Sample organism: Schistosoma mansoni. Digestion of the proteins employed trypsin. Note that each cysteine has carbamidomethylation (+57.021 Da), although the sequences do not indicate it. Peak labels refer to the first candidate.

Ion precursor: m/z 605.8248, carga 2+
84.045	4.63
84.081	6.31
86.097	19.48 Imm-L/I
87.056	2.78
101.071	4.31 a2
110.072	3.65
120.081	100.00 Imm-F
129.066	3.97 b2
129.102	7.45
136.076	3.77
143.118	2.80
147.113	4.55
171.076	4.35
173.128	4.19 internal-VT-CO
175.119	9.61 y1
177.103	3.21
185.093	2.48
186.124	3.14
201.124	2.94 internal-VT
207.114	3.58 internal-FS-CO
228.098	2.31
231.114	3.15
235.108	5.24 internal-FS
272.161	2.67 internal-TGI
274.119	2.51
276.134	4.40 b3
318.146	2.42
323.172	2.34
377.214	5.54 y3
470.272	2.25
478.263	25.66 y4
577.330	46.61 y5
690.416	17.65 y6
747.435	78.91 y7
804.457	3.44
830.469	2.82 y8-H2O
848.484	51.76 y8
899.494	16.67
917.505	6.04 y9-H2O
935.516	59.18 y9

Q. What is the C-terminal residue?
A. R, arginine.

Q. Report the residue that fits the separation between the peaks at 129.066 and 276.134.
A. The gap is 147.068, which matches phenylalanine (F), residue mass 147.068.

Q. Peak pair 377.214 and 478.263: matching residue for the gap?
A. A residue mass of 101.048, that of threonine (T), matches the observed gap of 101.049.

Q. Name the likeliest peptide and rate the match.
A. AGFSTGIVTTTR
Probability correct: 0.99

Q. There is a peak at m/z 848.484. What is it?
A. m/z 848.484 represents y8, namely the last 8 residues (TGIVTTTR), charge 1+.

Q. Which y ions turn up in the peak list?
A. y1, y3, y4, y5, y6, y7, y8 and y9.

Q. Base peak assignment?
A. m/z 120.081 is identified as Imm-F, representing the immonium ion of phenylalanine.